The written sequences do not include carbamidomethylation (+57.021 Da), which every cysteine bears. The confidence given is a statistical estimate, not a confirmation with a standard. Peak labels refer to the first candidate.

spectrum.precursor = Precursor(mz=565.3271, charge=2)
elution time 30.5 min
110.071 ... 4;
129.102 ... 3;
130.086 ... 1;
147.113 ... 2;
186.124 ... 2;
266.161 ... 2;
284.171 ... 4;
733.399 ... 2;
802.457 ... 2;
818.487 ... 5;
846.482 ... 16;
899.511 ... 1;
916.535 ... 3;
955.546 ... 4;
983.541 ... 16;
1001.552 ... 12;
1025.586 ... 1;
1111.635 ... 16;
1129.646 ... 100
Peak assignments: 147.113 [y1 +K], 284.171 [y2 +H], 916.535 [y7], 733.399 [b6], 846.482 [b7 +I], 983.541 [b8 +H], 129.102 [y1-H2O], 130.086 [y1-NH3], 266.161 [y2-H2O], 899.511 [y7-NH3], 186.124 [a2], 818.487 [a7], 955.546 [a8], 1129.646 [precursor], 110.071 [Imm-H]
Best candidate: NVYRVTIHK, probability 0.99
Modified residues: none; Chemical formula: C51H84N16O13; Mass error: -0.6 ppm; Intensity explained: 84%; Cleavages seen: 4 of 8; Protein match: Pre-mRNA-processing-splicing factor 8 (PRPF8, Q6P2Q9); Taxon: Homo sapiens; Observed mass: 1128.640 Da; Stretches of unproven order: N1-V2, Y3-T6

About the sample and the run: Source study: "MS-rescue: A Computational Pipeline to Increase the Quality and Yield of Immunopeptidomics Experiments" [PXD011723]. The sample analysed here came from Homo sapiens. Protease treatment was omitted before the peptides were measured. Measured on Orbitrap Fusion Lumos.